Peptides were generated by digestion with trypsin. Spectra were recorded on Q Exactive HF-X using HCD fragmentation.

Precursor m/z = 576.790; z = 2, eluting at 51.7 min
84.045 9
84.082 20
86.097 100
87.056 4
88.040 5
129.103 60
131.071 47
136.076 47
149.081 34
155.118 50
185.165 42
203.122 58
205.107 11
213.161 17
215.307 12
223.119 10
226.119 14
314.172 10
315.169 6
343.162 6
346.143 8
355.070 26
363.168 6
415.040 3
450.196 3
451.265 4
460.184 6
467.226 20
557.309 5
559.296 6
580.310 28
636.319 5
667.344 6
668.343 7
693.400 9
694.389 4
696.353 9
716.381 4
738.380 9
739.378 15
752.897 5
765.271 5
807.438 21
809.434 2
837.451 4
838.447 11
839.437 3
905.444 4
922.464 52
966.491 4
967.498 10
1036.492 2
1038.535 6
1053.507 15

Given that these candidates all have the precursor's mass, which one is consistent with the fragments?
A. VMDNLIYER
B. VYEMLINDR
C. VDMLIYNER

VMDNLIYER, listed as A.

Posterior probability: 99%
Marked peaks:
84.05  immonium E-H2O
86.10  immonium L/I
87.06  immonium N
88.04  immonium D
136.08  immonium Y
203.12  a2+
343.16  internal-DNL
346.14  b3+
450.20  y3-NH3+
460.18  b4+
467.23  y3+
580.31  y4+
668.34  b6-H2O+
693.40  y5+
807.44  y6+
905.44  y7-NH3+
922.46  y7+
1053.51  y8+